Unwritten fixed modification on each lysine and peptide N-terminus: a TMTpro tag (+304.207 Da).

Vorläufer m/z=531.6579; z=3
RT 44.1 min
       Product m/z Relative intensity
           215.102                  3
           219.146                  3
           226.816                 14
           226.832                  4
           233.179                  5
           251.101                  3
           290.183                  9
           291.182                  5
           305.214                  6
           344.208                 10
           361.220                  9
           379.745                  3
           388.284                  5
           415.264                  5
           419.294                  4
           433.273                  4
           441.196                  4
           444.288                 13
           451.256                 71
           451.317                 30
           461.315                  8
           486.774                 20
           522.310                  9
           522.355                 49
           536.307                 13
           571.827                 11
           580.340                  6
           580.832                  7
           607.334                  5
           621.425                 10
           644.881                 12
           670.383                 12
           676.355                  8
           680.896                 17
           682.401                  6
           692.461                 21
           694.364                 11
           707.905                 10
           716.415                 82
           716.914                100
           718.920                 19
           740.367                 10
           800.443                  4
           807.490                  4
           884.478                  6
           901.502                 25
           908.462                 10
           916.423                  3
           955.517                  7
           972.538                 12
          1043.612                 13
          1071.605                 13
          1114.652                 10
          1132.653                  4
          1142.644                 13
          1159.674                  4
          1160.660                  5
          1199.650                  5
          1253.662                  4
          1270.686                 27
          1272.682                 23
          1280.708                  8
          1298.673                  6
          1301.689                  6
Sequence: RPEVDAVAK (high)
Elemental formula: C58[13C]14H123N15[15N]4O20 | Theoretical neutral mass: 1591.9543 Da | Explained intensity: 43% | Bonds covered: 7 of 8 | Order not shown by the fragments: P2-E3
Peaks accounted for: 451.256 (b_5++), 522.355 (y_2), 451.317 (y_1), 901.502 (b_5), 692.461 (y_4), 486.774 (b_6++), 1071.605 (b_7), 1043.612 (a_7), 1142.644 (b_8), 536.307 (b_7++), 972.538 (b_6), 670.383 (b_3-NH3), 571.827 (b_8++), 344.208 (b_3++), 1114.652 (y_8-H2O), 621.425 (y_3), 461.315 (b_1), 955.517 (b_6-NH3), 884.478 (b_5-NH3), 305.214 (cleaved tag), 807.490 (y_5), 441.196 (int PEVD), 1132.653 (y_8), 215.102 (int VD)

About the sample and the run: Protein cleavage by trypsin. Data acquired on Orbitrap Fusion Lumos.